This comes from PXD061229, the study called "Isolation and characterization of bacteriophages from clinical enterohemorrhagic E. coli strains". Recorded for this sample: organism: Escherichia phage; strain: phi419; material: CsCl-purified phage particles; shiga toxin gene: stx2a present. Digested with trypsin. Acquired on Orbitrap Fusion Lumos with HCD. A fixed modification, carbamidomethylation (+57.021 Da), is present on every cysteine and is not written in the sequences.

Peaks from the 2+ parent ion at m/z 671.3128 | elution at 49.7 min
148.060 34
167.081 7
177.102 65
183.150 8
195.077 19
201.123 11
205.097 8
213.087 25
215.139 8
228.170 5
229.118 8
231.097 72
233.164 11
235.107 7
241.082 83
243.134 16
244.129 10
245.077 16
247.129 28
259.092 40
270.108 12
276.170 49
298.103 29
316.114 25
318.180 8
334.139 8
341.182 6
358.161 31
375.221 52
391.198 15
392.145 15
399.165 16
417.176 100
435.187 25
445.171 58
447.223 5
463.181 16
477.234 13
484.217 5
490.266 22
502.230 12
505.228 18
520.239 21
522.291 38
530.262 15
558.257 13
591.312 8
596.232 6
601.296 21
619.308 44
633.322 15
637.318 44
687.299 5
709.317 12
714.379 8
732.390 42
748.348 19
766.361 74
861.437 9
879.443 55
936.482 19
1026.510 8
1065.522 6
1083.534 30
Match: EEGFIEDFKVE
P(correct): 99%
Molecular formula: C61H88N12O22
Intensity explained: 73%
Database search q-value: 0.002
Stretches of unproven order: none
Fragment matches: y1+ (148.060) | int. GF-CO (177.102) | int. GF (205.097) | int. IE-CO (215.139) | int. KV (228.170) | y2-H2O+ (229.118) | a2+ (231.097) | b2-H2O+ (241.082) | int. IE (243.134) | int. ED (245.077) | y2+ (247.129) | b2+ (259.092) | int. FK (276.170) | b3-H2O+ (298.103) | b3+ (316.114) | int. GFI (318.180) | int. EGF (334.139) | int. IED (358.161) | y3+ (375.221) | int. DFK (391.198) | int. EDF (392.145) | a4+ (435.187) | b4-H2O+ (445.171) | int. EGFI (447.223) | b4+ (463.181) | int. DFKV (490.266) | int. FIED (505.228) | int. EDFK (520.239) | y4+ (522.291) | b5-H2O+ (558.257) | y5-H2O+ (619.308) | y5+ (637.318) | b6-H2O+ (687.299) | y6-H2O+ (748.348) | y6+ (766.361) | y7-H2O+ (861.437) | y7+ (879.443) | y8+ (1026.510) | y9-H2O+ (1065.522) | y9+ (1083.534)